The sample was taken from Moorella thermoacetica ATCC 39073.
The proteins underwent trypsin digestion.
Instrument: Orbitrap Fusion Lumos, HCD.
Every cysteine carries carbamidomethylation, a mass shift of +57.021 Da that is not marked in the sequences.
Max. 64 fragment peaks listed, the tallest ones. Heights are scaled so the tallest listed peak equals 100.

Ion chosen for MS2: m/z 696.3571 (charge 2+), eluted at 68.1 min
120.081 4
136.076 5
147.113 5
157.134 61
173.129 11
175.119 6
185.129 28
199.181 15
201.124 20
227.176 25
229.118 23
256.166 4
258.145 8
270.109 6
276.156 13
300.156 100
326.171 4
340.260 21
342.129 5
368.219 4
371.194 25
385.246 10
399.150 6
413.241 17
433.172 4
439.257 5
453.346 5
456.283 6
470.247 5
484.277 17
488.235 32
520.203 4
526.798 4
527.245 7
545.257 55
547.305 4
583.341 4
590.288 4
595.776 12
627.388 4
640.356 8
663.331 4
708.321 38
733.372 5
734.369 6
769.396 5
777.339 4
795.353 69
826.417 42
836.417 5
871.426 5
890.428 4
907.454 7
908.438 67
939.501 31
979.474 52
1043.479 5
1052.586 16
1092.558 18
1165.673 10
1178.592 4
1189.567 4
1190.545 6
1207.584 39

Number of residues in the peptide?
A total of 13 residues.

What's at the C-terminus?
Lysine, K.

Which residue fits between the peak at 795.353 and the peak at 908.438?
It works out to 113.085, which fits leucine or isoleucine (L/I) (residue mass 113.084).

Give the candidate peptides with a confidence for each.
AIDLALSYGPDEK (near certain)

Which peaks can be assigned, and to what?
{"136.076": "immonium Y", "147.113": "y1", "157.134": "a2", "173.129": "int. LS-CO", "185.129": "b2", "201.124": "int. LS", "229.118": "int. ID", "258.145": "y2-H2O", "270.109": "int. GPD", "276.156": "y2", "300.156": "b3", "342.129": "int. PDE", "385.246": "a4", "399.150": "int. GPDE", "413.241": "b4", "433.172": "int. YGPD", "456.283": "a5", "484.277": "b5", "488.235": "y4", "527.245": "y5-H2O", "545.257": "y5", "708.321": "y6", "777.339": "y7-H2O", "795.353": "y7", "890.428": "y8-H2O", "908.438": "y8", "979.474": "y9", "1092.558": "y10", "1189.567": "y11-H2O", "1207.584": "y11"}

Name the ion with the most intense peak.
At m/z 300.156: b3, corresponding to the first 3 residues (AID), charge 1+.

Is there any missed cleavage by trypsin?
None present.

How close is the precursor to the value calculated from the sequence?
Error in ppm: +1.2 (calculated m/z 696.3563).